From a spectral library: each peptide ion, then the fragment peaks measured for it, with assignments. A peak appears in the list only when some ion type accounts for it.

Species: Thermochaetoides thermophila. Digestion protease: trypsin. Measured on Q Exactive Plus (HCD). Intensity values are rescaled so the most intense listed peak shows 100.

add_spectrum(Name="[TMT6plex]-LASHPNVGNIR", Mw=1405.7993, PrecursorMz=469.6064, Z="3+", msms=[
    (110.071,57,"imm(H)"),
    (175.119,17,"y_1"),
    (184.108,9,"int PN-CO"),
    (212.103,29,"int PN"),
    (230.170,17,"tag ion"),
    (311.171,5,"int PNV"),
    (315.258,7,"a_1"),
    (319.694,8,"b_4 2+"),
    (343.253,20,"b_1"),
    (376.705,9,"y_7-NH3 2+"),
    (385.218,26,"y_7 2+"),
    (414.290,36,"b_2"),
    (425.241,11,"b_6 2+"),
    (459.266,46,"y_4"),
    (473.327,15,"a_3"),
    (483.312,19,"b_3-H2O"),
    (501.322,100,"b_3"),
    (558.335,46,"y_5"),
    (610.386,46,"a_4"),
    (620.371,13,"b_4-H2O"),
    (638.381,45,"b_4"),
    (655.351,18,"y_6-NH3"),
    (672.378,80,"y_6"),
    (752.404,7,"y_7-NH3"),
    (769.430,71,"y_7")
])
ID confidence: 0.99

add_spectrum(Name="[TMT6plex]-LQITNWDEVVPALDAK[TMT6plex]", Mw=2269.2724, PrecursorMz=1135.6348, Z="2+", msms=[
    (159.091,5,"imm(W)"),
    (230.170,35,"tag ion"),
    (315.258,7,"a_1"),
    (343.253,18,"b_1"),
    (376.274,19,"y_1"),
    (447.311,53,"y_2"),
    (471.312,42,"b_2"),
    (556.400,8,"a_3"),
    (562.338,13,"y_3"),
    (584.395,23,"b_3"),
    (675.422,8,"y_4"),
    (685.443,18,"b_4"),
    (799.486,21,"b_5"),
    (843.512,100,"y_6"),
    (942.579,21,"y_7"),
    (957.569,6,"a_6"),
    (985.566,10,"b_6"),
    (1041.651,7,"y_8"),
    (1100.593,24,"b_7"),
    (1126.633,12,"precursor-H2O 2+"),
    (1170.692,11,"y_9"),
    (1201.645,5,"a_8"),
    (1229.634,23,"b_8"),
    (1285.718,11,"y_10"),
    (1328.701,27,"b_9"),
    (1427.771,27,"b_10"),
    (1471.807,6,"y_11"),
    (1686.882,4,"y_13")
])
ID confidence: 0.90